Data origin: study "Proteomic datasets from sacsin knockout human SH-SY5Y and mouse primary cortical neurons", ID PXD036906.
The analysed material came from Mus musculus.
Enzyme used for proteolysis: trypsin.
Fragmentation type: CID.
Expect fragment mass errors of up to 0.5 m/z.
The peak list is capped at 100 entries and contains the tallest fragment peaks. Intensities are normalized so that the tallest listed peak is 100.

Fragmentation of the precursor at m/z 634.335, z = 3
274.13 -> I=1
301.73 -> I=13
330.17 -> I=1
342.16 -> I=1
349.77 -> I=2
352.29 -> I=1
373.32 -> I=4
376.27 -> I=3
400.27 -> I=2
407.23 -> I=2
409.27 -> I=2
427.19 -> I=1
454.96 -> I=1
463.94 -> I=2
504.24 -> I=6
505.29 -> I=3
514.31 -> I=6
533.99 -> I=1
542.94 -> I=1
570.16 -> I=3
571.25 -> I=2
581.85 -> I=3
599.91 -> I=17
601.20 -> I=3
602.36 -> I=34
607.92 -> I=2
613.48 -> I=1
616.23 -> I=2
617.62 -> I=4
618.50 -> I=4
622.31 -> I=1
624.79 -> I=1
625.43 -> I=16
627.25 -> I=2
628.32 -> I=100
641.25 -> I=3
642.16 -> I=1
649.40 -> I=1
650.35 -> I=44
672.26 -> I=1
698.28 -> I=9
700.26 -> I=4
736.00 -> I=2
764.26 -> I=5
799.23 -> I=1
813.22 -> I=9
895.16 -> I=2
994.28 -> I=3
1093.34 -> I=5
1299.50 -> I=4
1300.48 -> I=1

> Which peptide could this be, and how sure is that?
[TMT6plex]-EAAVPEEEGGTPEK[TMT6plex] (confidence 0.99)

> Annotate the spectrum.
  301.73 y3++
  376.27 y1
  409.27 y6++
  599.91 b10++
  602.36 y3
  628.32 prec-H2O+++
  641.25 b11-H2O++
  650.35 b11++
  1299.50 b11
  1300.48 b11 isotope

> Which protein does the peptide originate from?
Ryanodine receptor 2 (Ryr2, E9Q401), residues 1854 to 1867.

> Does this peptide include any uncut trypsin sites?
Zero.

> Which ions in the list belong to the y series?
y1, y3 and y6.